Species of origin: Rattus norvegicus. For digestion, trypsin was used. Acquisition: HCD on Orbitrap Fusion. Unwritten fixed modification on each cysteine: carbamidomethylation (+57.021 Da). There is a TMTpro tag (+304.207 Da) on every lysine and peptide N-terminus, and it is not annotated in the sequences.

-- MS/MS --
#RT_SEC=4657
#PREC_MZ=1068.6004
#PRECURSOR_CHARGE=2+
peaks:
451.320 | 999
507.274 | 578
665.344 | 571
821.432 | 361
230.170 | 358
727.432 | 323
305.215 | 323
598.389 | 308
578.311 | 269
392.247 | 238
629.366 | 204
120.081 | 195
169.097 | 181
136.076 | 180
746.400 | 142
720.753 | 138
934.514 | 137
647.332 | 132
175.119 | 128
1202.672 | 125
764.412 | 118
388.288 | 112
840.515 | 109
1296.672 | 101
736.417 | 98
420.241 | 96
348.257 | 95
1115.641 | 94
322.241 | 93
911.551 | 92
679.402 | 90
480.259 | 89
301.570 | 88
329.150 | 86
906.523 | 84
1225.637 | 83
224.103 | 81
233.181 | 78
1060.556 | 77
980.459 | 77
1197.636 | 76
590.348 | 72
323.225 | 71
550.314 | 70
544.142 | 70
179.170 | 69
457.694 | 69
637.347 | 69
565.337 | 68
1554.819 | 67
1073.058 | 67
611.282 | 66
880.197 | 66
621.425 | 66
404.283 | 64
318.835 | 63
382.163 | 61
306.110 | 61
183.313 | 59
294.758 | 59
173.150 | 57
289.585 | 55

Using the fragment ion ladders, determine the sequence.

The precursor has m/z 1068.6004 and charge 2+, which gives a neutral mass of 2135.186 Da.

y ladder from the C-terminus, baseline water + proton = 19.018:
y1 451.320: +432.302 = K(+304.21)
y2 598.389: +147.069 = F
y3 727.432: +129.043 = E
y4 840.515: +113.083 = L/I
y5 911.551: +71.036 = A
y7 1115.641: +204.090 = a gap that fits F + G (order open)
y8 1202.672: +87.031 = S
What is left from the last y ion to MH+: 933.52 = an open gap

The b-ion series, read from the N-terminus, with a start of 1.007 (one proton):
b1 392.247: +391.240 = S with the terminal +304.21
b2 507.274: +115.027 = D
b3 578.311: +71.037 = A
b4 665.344: +87.033 = S
b5 764.412: +99.068 = V
b6 821.432: +57.020 = G
b7 934.514: +113.082 = L/I
b? 1225.637: +291.123 = a gap that fits Q + Y (order open)
b? 1296.672: +71.035 = A

Putting the steps together: SDASVGLS{204.090}ALEFK. This is not a full sequence. L = Leu or Ile.

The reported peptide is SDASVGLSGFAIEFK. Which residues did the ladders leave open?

The gap of 204.090 is GF, calculated 204.090.
Calculated mass 2135.176 Da; observed 2135.186 Da.

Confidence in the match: 99%
Fragment matches: 451.32 y1 | 598.39 y2 | 727.43 y3 | 840.52 y4 | 911.55 y5 | 1115.64 y7 | 1202.67 y8 | 392.25 b1 | 507.27 b2 | 578.31 b3 | 665.34 b4 | 764.41 b5 | 821.43 b6 | 934.51 b7 | 1225.64 b10 | 1296.67 b11 | 647.33 b4-H2O | 746.40 b5-H2O | 1060.56 b9-H2O | 550.31 a3 | 637.35 a4 | 736.42 a5 | 906.52 a7 | 1197.64 a10 | 120.08 imm(F) | 305.22 tag ion